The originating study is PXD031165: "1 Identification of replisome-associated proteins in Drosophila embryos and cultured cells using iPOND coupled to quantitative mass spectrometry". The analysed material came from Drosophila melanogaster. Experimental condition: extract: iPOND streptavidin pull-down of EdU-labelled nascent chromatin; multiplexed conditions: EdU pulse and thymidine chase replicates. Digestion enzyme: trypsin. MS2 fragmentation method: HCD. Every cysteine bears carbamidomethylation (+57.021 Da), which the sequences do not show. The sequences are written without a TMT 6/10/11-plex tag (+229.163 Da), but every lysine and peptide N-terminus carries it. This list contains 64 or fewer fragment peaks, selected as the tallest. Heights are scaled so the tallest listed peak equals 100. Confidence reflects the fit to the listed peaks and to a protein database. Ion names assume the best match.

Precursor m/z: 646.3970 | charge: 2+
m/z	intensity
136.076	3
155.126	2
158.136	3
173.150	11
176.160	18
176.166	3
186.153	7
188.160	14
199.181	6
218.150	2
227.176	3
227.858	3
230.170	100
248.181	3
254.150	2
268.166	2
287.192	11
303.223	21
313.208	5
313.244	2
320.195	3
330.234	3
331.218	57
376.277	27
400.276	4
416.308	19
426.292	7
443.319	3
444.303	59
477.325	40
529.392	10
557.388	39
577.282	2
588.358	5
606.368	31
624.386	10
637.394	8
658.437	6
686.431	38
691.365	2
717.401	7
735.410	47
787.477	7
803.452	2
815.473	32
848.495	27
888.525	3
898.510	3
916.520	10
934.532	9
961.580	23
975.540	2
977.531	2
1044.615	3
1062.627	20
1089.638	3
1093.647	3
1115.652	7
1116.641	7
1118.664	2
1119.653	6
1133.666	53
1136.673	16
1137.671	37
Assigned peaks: y1 +K = 376.277; y2 +T = 477.325; y3 +E = 606.368; y4 +E = 735.410; y5 +I = 848.495; y6 +L = 961.580; b1 +T = 331.218; b2 +L = 444.303; b3 +I = 557.388; b4 +E = 686.431; b5 +E = 815.473; b6 +T = 916.520; y3-H2O = 588.358; y4-H2O = 717.401; b2-H2O = 426.292; b6-H2O = 898.510; a1 = 303.223; a2 = 416.308; a3 = 529.392; a4 = 658.437; a5 = 787.477; a6 = 888.525; precursor-H2O^2 = 637.394; internal LI-CO = 199.181; internal LI = 227.176; whole tag = 230.170
Suggested sequence: TLIEETK, probability 99%
Calculated monoisotopic mass: 1290.7801 Da
Protein match: ATPase family AAA domain-containing protein 3A homolog (bor, Q9VEX6)
Residues: 124-130
Observed mass: 1290.779 Da
Residues whose order the peaks leave open: none